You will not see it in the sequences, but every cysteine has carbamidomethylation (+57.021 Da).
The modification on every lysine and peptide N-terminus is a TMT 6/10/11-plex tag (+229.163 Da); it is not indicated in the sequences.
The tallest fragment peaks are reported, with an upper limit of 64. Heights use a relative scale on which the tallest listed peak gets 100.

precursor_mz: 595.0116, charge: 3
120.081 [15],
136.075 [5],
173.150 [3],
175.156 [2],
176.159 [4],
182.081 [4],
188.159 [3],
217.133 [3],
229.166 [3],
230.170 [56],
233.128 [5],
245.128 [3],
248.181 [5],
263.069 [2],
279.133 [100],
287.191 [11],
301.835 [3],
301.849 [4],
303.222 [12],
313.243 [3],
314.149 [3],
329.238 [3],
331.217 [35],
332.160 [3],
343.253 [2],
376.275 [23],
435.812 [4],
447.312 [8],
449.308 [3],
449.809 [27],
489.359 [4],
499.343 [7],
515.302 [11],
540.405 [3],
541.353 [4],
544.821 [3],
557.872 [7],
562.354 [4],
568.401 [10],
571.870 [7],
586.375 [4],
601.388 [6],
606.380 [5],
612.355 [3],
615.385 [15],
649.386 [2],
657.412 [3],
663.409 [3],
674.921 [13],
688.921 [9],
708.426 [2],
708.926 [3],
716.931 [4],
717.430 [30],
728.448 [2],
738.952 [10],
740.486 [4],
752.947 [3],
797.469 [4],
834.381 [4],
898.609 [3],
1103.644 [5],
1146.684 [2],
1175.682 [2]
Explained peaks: 120.081 -> F immonium; 136.075 -> Y immonium; 182.081 -> y1; 217.133 -> internal PF-CO; 230.170 -> whole tag; 245.128 -> internal PF; 279.133 -> y2; 303.222 -> a1; 331.217 -> b1; 332.160 -> y3-H2O; 449.809 -> b4++; 541.353 -> b3; 568.401 -> internal PLK; 571.870 -> b6++; 606.380 -> b7-H2O++; 615.385 -> b7++; 688.921 -> b8++; 708.426 -> b9-H2O++; 708.926 -> b9-H2O++ isotope; 717.430 -> b9++; 752.947 -> b10++; 898.609 -> b4
Best match: TPLKPFSFGAPY
Certainty: 99%
Modifications: only the fixed ones
Monoisotopic mass: 1782.0122 Da
Mass error: +0.4 ppm
Explained intensity: 63%
Cleavages seen: 9 of 11
Neutral mass: 1782.013 Da
Peptide ends: one end was not made by the enzyme

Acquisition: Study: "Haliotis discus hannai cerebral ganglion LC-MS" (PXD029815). Sample source (organism): Haliotis discus hannai. Sample details: run type: fraction series; material: cerebral ganglion; time of day: 00:00 (group D) and 12:00 (group L) mixed in TMT set. The proteins were cleaved with trypsin. Spectra were recorded on LTQ FT using HCD fragmentation.